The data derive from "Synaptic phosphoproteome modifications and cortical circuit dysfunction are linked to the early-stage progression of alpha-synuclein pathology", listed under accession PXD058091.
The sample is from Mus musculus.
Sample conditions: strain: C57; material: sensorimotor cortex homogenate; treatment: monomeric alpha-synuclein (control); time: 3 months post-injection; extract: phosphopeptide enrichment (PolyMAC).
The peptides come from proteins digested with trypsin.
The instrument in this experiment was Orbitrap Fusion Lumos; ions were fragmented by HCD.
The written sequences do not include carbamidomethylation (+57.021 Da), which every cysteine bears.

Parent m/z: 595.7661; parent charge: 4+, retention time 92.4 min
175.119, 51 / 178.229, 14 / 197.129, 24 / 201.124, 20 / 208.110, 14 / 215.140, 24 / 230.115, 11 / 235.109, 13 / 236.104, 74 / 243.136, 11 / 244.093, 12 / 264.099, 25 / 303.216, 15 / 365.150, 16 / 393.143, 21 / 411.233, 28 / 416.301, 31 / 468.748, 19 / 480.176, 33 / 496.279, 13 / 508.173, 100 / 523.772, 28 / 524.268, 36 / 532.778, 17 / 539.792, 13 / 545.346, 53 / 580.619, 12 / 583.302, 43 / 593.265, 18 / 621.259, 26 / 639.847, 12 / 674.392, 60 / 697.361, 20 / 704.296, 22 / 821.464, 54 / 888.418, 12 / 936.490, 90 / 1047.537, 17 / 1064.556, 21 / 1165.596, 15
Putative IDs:
1. ELALS[Phospho]S[Phospho]PEDLTQDFEELKR, 0.99
PTMs: phosphorylation on S5 and phosphorylation on S6
Bond coverage: 12 of 18
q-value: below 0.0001
Protein match: Microtubule-associated protein 1A (Map1a, Q9QYR6)
Location: 522-540
Identified fragments:
175.119, 51 <y1> / 178.229, 14 <unassigned> / 197.129, 24 <unassigned> / 201.124, 20 <unassigned> / 208.110, 14 <unassigned> / 215.140, 24 <a2> / 230.115, 11 <internal TQ> / 235.109, 13 <unassigned> / 236.104, 74 <unassigned> / 243.136, 11 <b2> / 244.093, 12 <internal QD> / 264.099, 25 <unassigned> / 303.216, 15 <y2> / 365.150, 16 <unassigned> / 393.143, 21 <unassigned> / 411.233, 28 <y6++> / 416.301, 31 <y3> / 468.748, 19 <y7++> / 480.176, 33 <unassigned> / 496.279, 13 <b5-H3PO4> / 508.173, 100 <unassigned> / 523.772, 28 <y8-H2O++> / 524.268, 36 <y8-NH3++> / 532.778, 17 <y8++> / 539.792, 13 <unassigned> / 545.346, 53 <y4> / 580.619, 12 <unassigned> / 583.302, 43 <y9++> / 593.265, 18 <unassigned> / 621.259, 26 <unassigned> / 639.847, 12 <y10++> / 674.392, 60 <y5> / 697.361, 20 <y11++> / 704.296, 22 <unassigned> / 821.464, 54 <y6> / 888.418, 12 <unassigned> / 936.490, 90 <y7> / 1047.537, 17 <y8-NH3> / 1064.556, 21 <y8> / 1165.596, 15 <y9>